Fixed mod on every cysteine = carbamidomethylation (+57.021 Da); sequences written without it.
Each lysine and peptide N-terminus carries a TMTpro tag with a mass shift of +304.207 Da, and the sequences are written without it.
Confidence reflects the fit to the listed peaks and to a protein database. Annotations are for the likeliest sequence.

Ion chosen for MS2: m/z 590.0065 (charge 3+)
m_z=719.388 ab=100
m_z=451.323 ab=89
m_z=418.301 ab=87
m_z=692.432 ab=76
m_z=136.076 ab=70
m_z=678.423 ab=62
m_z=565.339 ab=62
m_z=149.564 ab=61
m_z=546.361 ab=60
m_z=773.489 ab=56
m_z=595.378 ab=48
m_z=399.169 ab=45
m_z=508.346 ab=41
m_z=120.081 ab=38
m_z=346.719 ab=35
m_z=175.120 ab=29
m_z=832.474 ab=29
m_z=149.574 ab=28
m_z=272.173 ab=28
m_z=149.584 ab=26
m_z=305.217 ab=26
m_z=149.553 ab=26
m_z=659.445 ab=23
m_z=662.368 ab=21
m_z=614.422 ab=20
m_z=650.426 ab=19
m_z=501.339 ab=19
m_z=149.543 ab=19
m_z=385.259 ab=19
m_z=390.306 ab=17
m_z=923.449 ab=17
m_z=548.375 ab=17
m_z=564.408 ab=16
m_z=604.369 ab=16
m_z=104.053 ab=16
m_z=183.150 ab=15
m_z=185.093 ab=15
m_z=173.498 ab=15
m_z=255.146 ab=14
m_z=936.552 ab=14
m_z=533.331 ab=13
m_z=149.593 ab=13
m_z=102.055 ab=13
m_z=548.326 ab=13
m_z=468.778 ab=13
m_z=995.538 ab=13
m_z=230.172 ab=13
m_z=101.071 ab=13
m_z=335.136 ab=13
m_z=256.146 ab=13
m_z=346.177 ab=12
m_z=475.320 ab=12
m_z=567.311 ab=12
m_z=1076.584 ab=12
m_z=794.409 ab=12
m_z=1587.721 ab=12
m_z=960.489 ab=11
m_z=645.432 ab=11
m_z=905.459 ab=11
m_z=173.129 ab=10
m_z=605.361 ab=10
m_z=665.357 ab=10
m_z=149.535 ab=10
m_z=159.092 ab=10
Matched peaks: imm(Q) (101.071), imm(Y) (136.076), y1 (175.120), y2-NH3 (255.146), y2 (272.173), intact tag (305.217), internal GNY (335.136), y3 (385.259), a1 (390.306), b1 (418.301), b2 (546.361), y4 (548.326), b3 (659.445), y5 (662.368), y6 (719.388), b4 (773.489), y7 (832.474), b5 (936.552), y8 (995.538)
Assignment: LQLNYLGNYIPR
Match confidence: confident, 99%
Mods: only the fixed ones; Elemental formula: C76[13C]7H131N19[15N]2O21; Intensity explained: 37%; Cleavages seen: 11 of 11; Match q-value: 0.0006; Observed mass: 1766.998 Da; Residues the ladder does not order: none

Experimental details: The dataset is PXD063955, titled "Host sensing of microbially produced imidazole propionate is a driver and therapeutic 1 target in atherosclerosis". Species: Mus musculus. The protein sample was treated with trypsin for digestion. Which instrument and fragmentation? Orbitrap Fusion and HCD.